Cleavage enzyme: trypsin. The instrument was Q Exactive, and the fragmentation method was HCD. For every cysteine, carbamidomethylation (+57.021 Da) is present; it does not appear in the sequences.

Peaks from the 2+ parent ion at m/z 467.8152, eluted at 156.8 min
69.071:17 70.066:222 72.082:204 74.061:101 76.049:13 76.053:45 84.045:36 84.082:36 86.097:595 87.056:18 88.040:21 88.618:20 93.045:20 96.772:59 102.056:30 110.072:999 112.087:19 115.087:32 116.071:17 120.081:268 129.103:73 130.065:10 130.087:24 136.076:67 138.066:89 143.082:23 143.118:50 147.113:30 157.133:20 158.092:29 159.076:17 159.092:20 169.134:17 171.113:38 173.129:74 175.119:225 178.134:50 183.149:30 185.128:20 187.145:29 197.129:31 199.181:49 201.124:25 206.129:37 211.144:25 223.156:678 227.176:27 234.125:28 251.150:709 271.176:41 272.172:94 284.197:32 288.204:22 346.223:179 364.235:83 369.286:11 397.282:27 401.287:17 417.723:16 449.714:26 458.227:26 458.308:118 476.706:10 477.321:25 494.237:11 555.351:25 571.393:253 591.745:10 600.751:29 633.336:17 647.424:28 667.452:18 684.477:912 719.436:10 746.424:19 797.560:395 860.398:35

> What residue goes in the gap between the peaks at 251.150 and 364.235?
Observed 113.085, residue mass 113.084, matched to leucine or isoleucine (L/I).

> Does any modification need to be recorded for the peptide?
None.

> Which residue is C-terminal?
Arginine (R).

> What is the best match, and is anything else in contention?
HLLLGLIR
Match confidence: very strong

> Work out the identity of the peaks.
{"86.097": "immonium L/I", "110.072": "immonium H", "112.087": "immonium R-NH3", "143.118": "int LG-CO", "158.092": "y1-NH3", "171.113": "int LG", "175.119": "y1", "199.181": "int LL-CO", "223.156": "a2", "227.176": "int LL", "251.150": "b2", "271.176": "y2-NH3", "284.197": "int LLG", "288.204": "y2", "346.223": "b3-H2O", "364.235": "b3", "397.282": "int LLLG", "401.287": "y3", "458.308": "y4", "477.321": "b4", "571.393": "y5", "647.424": "b6", "667.452": "y6-NH3", "684.477": "y6", "797.560": "y7"}

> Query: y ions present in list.
y1, y2, y3, y4, y5, y6 and y7.